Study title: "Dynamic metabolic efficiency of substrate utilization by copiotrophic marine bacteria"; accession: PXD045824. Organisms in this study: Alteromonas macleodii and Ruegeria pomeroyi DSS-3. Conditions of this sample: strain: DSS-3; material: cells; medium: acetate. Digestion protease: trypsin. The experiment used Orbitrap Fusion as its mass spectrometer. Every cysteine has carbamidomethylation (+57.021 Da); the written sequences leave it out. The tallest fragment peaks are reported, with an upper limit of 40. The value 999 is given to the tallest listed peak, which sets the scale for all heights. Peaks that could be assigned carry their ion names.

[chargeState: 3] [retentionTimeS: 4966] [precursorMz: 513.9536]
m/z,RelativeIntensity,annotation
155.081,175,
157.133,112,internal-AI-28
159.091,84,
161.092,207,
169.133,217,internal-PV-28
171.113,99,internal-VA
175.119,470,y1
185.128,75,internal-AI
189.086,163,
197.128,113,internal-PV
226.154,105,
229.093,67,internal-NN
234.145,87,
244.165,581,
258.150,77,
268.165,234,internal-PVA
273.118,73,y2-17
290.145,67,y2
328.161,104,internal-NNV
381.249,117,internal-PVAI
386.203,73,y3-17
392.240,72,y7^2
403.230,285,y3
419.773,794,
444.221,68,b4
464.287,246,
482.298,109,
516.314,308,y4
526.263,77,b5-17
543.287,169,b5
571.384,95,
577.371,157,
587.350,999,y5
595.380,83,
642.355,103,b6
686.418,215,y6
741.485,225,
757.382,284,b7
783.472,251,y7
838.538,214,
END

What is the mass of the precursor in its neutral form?
1538.839 Da, which is the difference m/z − 1.00728 multiplied by 3.

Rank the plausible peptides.
SKNNVVDPVAIIDR 0.99

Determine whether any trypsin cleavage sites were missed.
Uncut after K2; total 1.